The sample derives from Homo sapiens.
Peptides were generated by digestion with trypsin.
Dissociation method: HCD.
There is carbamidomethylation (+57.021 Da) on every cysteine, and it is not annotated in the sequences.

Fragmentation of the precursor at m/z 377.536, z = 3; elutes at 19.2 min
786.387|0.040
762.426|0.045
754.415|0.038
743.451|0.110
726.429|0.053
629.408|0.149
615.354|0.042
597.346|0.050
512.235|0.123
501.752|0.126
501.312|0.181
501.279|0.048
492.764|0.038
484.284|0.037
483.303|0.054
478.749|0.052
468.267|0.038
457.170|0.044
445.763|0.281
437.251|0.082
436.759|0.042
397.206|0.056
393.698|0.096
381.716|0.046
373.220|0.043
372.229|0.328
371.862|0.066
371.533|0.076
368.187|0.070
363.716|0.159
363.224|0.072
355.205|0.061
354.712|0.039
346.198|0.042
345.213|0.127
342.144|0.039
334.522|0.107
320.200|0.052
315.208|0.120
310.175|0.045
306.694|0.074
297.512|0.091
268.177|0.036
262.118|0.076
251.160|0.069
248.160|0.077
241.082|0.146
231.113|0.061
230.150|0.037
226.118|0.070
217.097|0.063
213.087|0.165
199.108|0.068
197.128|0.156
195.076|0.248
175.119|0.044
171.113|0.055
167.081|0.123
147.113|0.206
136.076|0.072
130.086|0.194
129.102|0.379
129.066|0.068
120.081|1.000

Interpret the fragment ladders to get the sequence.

The 3+ precursor at m/z 377.536 corresponds to a neutral mass of 1129.586 Da.

From a start of water plus a proton (19.018), the y ions read from the C-terminal end:
y1 147.113: +128.095 = K
y2 248.160: +101.047 = T
y3 345.213: +97.053 = P
y4 501.312: +156.099 = R
y5 629.408: +128.096 = K
y6 743.451: +114.043 = N
The whole peptide (MH+) lies 387.14 above the last y ion, matching a gap that this step does not resolve

Reading from the N-terminal end, the b series starts at a proton (1.007):
b 241.082: +240.075 = a gap that this step does not resolve
b 786.387: +545.305 = a gap that this step does not resolve
The last b ion falls 326.20 short of MH+ minus water, which corresponds to a gap that this step does not resolve

Given the precursor mass, the b ion at 241.082 and the y ion at 743.451 break bonds that are 147.07 apart: F

Combined: [gap 240.075]FNKRPTK. These steps give only the mass of each gap.

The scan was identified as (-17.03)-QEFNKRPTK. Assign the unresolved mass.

240.075 = (-17.03)-QE (calculated 240.075)
Peptide mass: 1129.588 Da (calculated).

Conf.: very high
Ions assigned: immonium F at 120.081, y1-H2O+ at 129.102, y1-NH3+ at 130.086, y1+ at 147.113, PT-CO internal at 171.113, PT internal at 199.108, a2+ at 213.087, y2-H2O+ at 230.150, b2+ at 241.082, y2+ at 248.160, y4++ at 251.160, FN internal at 262.118, y7+++ at 297.512, y5-NH3++ at 306.694, y5++ at 315.208, y3+ at 345.213, y6-H2O++ at 363.224, y6-NH3++ at 363.716, precursor-H2O+++ at 371.533, precursor-NH3+++ at 371.862, y6++ at 372.229, b6++ at 393.698, y7-H2O++ at 436.759, y7-NH3++ at 437.251, y7++ at 445.763, y4-H2O+ at 483.303, y4-NH3+ at 484.284, y8-H2O++ at 501.279, y4+ at 501.312, y5+ at 629.408, y6-NH3+ at 726.429, y6+ at 743.451, b6+ at 786.387